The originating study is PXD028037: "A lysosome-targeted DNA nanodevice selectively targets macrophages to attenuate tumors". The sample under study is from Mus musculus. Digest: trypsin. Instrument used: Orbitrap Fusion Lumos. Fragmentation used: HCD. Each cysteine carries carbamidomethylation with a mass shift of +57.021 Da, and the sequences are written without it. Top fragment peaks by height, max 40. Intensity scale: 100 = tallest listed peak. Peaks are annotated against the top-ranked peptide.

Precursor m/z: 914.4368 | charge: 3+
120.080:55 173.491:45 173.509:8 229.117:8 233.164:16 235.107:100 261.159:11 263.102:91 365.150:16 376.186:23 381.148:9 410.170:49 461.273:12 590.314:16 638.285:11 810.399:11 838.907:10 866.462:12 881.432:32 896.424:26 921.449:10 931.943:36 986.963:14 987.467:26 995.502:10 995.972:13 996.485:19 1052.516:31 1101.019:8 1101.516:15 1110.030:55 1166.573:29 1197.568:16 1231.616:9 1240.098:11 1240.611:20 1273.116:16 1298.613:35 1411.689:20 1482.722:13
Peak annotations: y(4) = 461.273; y(5) = 590.314; y(7) = 866.462; y(8) = 995.502; y(10) = 1197.568; y(11) = 1298.613; y(12) = 1411.689; y(13) = 1482.722; y(14)(2+) = 810.399; y(15)(2+) = 838.907; y(16)(2+) = 896.424; y(17)(2+) = 931.943; y(18)(2+) = 995.972; y(19)(2+) = 1052.516; y(20)(2+) = 1110.030; y(21)(2+) = 1166.573; y(22)(2+) = 1240.098; b(2) = 263.102; b(3) = 410.170; b(5) = 638.285; y(18)-H2O(2+) = 986.963; y(18)-NH3(2+) = 987.467; y(20)-H2O(2+) = 1101.019; y(20)-NH3(2+) = 1101.516; a(2) = 235.107; internal LD = 229.117; internal FL-CO = 233.164; internal FL = 261.159; internal FLD = 376.186; imm(F) = 120.080
Ranking:
1. DFFLDLQAN(deam)GHAITSDEYLENSLK 98%
Modified residues: deamidation on N9; Formula: C122H181N29O43; Calculated monoisotopic mass: 2740.2868 Da; Precursor mass error: +0.6 ppm; Bond coverage: 17 of 23; Measured neutral mass: 2740.289 Da; Residues the ladder does not order: D1-F2, S15-D16, Y18-L19, N21-K24